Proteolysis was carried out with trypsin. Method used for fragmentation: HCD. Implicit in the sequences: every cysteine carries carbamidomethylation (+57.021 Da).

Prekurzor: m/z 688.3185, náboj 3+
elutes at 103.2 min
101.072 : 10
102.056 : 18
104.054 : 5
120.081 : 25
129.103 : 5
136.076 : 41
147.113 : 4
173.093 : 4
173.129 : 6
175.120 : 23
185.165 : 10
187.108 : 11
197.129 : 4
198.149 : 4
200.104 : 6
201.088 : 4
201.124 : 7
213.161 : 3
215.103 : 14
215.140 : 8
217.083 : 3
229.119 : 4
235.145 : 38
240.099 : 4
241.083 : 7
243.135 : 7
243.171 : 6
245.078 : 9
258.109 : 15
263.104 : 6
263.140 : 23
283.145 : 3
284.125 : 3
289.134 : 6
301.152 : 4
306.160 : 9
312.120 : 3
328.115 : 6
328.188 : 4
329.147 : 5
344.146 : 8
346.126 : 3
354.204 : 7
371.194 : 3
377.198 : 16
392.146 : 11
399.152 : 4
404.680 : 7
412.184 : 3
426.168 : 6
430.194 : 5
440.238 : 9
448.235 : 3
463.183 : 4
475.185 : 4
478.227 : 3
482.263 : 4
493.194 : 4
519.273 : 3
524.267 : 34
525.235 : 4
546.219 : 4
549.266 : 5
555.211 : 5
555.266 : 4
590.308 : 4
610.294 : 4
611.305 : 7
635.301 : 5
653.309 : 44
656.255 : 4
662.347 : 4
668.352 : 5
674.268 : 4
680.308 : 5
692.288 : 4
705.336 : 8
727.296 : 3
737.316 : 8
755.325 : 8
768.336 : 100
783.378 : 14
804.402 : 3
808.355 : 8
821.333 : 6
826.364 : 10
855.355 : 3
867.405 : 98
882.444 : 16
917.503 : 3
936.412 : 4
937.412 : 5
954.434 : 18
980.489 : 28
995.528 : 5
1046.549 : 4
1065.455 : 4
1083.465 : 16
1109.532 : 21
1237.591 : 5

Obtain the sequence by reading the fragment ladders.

The precursor sits at m/z 688.3185 with charge 3+, so the neutral mass is 2061.934 Da.

The y series is read from the C-terminus and starts from water plus a proton (19.018):
y1 175.120: +156.102 = R
y2 306.160: +131.040 = M
y3 377.198: +71.038 = A
y4 524.267: +147.069 = F
y5 653.309: +129.042 = E
y6 768.336: +115.027 = D
y7 867.405: +99.069 = V
y8 980.489: +113.084 = L/I
y9 1109.532: +129.043 = E
y10 1237.591: +128.059 = Q
Taking the last y ion from MH+ leaves 825.35 = a gap that this step does not resolve

b series, N-terminal end first, starting from the mass of a proton (1.007):
b2 263.140: +262.133 = a gap, perhaps V + Y
b4 525.235: +262.095 = a gap, perhaps D + F, or M + M
b6 755.325: +230.090 = a gap, perhaps E + T, or M + V
b7 826.364: +71.039 = A
b9 1083.465: +257.101 = a gap, perhaps A + W, or C(+57.02) + P, or E + Q

Reading, N- to C-terminus: <262.133><262.095><230.090>AQELVDEFAMR (unresolved stretches are given as masses). Each L may be isoleucine.

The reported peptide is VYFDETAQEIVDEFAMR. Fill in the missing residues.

The gap of 262.133 is VY, calculated 262.132.
The gap of 262.095 is FD, calculated 262.095.
The gap of 230.090 is ET, calculated 230.090.
The peptide's calculated mass is 2061.935 Da.

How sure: 0.99
Assigned peaks: 101.072 -> imm. Q, 102.056 -> imm. E, 104.054 -> imm. M, 120.081 -> imm. F, 136.076 -> imm. Y, 173.093 -> internal TA, 175.120 -> y1, 185.165 -> internal IV-CO, 187.108 -> internal VD-CO, 200.104 -> internal AQ, 213.161 -> internal IV, 215.103 -> internal VD, 215.140 -> internal EI-CO, 217.083 -> internal DE-CO, 235.145 -> a2, 240.099 -> internal QE-H2O, 243.135 -> internal EI, 245.078 -> internal DE, 258.109 -> internal QE, 263.104 -> internal FD, 263.140 -> b2, 289.134 -> y2-NH3, 301.152 -> internal TAQ, 306.160 -> y2, 328.115 -> internal DET-H2O, 328.188 -> internal IVD, 329.147 -> internal AQE, 344.146 -> internal VDE, 346.126 -> internal DET, 371.194 -> internal QEI, 377.198 -> y3, 392.146 -> internal FDE, 426.168 -> internal YFD, 430.194 -> internal ETAQ, 463.183 -> internal DEFA, 493.194 -> internal FDET, 524.267 -> y4, 525.235 -> b4, 555.211 -> internal YFDE, 555.266 -> y9 2+, 610.294 -> y10-H2O 2+, 635.301 -> y5-H2O, 653.309 -> y5, 705.336 -> y12 2+, 737.316 -> b6-H2O, 755.325 -> b6, 768.336 -> y6, 808.355 -> b7-H2O, 826.364 -> b7, 867.405 -> y7, 936.412 -> b8-H2O, 980.489 -> y8, 1065.455 -> b9-H2O, 1083.465 -> b9, 1109.532 -> y9, 1237.591 -> y10